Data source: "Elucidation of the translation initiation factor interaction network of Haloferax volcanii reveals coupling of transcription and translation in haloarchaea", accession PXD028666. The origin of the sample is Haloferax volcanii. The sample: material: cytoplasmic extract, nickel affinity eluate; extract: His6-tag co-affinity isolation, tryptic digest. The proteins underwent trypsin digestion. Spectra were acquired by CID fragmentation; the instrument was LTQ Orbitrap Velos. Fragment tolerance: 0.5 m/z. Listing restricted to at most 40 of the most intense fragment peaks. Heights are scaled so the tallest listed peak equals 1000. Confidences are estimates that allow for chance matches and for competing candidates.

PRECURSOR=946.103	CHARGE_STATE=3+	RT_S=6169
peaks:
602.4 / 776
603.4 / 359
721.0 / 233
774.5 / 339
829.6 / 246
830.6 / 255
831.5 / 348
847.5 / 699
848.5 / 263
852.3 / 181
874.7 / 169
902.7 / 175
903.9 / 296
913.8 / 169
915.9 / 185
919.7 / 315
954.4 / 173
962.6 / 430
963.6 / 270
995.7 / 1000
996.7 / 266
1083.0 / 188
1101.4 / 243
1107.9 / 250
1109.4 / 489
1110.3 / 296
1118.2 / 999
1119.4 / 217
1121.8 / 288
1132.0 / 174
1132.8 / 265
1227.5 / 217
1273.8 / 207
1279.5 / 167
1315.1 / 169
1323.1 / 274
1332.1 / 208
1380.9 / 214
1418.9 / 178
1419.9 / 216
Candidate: unidentified